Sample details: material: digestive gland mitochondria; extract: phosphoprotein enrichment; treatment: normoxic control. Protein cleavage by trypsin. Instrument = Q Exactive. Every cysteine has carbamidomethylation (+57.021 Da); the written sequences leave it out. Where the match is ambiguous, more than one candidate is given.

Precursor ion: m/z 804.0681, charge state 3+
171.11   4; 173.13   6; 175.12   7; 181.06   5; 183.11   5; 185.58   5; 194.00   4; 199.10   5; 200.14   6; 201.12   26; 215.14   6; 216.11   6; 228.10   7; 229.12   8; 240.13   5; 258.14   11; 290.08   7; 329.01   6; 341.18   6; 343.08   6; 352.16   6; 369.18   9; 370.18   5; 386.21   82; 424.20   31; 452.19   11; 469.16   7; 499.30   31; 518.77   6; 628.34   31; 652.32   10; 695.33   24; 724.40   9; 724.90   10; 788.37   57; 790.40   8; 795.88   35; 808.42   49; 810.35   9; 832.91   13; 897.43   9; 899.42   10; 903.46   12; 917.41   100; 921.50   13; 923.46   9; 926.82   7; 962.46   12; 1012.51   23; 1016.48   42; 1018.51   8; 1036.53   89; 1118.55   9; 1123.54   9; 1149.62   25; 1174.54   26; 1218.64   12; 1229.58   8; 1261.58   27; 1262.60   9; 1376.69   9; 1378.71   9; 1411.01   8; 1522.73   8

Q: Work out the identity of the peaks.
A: 173.13: LS-CO internal, 175.12: y1, 183.11: LS-H2O internal, 201.12: LS internal, 215.14: LT internal, 229.12: DL internal, 240.13: LSG-H2O internal, 258.14: LSG internal, 290.08: EC internal, 369.18: y3-NH3, 386.21: y3, 469.16: THDD internal, 499.30: y4, 518.77: b9++, 628.34: y5, 695.33: b6, 788.37: y6, 790.40: b7-H2O, 808.42: b7, 917.41: y7, 921.50: b8, 1016.48: y8, 1018.51: b9-H2O, 1036.53: b9, 1118.55: b20++, 1149.62: b10, 1174.54: y10, 1218.64: b11-H2O, 1261.58: y11, 1376.69: b13-H2O

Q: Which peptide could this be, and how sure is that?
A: LLTHDDLLDLSGTVECELPNR 0.99

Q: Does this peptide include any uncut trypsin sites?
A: No.

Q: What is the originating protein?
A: Phospholipid-transporting ATPase (MEDL_10727, A0A8S3QKG6), residues 209 to 229; number of other genes with the same peptide: 1.